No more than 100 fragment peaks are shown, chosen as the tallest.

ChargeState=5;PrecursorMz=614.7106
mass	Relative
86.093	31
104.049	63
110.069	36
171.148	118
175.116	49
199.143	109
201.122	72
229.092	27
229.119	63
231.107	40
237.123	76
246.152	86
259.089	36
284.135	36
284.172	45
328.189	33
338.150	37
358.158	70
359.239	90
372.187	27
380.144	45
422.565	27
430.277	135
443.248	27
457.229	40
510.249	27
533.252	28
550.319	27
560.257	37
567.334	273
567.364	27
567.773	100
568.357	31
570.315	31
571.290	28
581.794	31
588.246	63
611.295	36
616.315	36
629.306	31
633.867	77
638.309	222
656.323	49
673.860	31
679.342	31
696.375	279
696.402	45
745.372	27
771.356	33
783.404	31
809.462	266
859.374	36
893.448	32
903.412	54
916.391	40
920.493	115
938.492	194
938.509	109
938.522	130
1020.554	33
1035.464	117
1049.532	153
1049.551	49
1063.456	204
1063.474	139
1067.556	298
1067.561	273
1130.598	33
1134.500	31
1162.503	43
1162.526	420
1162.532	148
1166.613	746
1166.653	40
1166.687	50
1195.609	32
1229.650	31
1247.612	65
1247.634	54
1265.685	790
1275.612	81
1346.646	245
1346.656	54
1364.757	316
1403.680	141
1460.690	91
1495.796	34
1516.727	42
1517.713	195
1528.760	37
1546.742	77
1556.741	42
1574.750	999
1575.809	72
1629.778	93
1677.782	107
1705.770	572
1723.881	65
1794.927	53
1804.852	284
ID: TYDAHRDGFVIAGGGGMVVVEELEHALAR
Match probability: 99%
Competing matches: none
Mods: none | Elemental formula: C134H209N39O42S | Theoretical neutral mass: 3068.5138 Da | Intensity explained: 77% | Backbone bonds with an ion: 24 of 28 | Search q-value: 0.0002 | From protein: 3-oxoacyl-[acyl-carrier-protein] synthase 1 (fabB, P0A953) | Residues: 221-249 | Residues whose order the peaks leave open: T1-D3, A4-H5, R6-D7
Peak annotations: {"imm. H": 110.069, "VV-CO internal": 171.148, "y1": 175.116, "VV internal": 199.143, "VE-CO internal": 201.122, "GGGG internal": 229.092, "VE internal": 229.119, "a2": 237.123, "y2": 246.152, "y5++": 284.172, "VVE internal": 328.189, "VEE internal": 358.158, "y3": 359.239, "b3": 380.144, "y11+++": 422.565, "y4": 430.277, "VVEE internal": 457.229, "y5-NH3": 550.319, "y5": 567.334, "b5": 588.246, "precursor-NH3^5": 611.295, "b11-H2O++": 629.306, "b11++": 638.309, "y6-NH3": 679.342, "y6": 696.375, "y7": 809.462, "b7": 859.374, "b8": 916.391, "y8-H2O": 920.493, "y8": 938.509, "a9": 1035.464, "y9-H2O": 1049.532, "b9": 1063.456, "y9": 1067.556, "b10": 1162.526, "y10": 1166.613, "a11": 1247.612, "y11": 1265.685, "b11": 1275.612, "b12": 1346.646, "y12": 1364.757, "b13": 1403.680, "b14": 1460.690, "y13": 1495.796, "b15": 1517.713, "a16": 1546.742, "b16-H2O": 1556.741, "b16": 1574.750, "a17": 1677.782, "b17": 1705.770, "y17": 1723.881, "y18": 1794.927, "b18": 1804.852}

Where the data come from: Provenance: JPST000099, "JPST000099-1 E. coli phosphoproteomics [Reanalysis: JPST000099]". Source species: Escherichia coli. Experimental condition: extract: phosphopeptide enrichment. Protease for the digest: trypsin. Source instrument: TripleTOF 5600.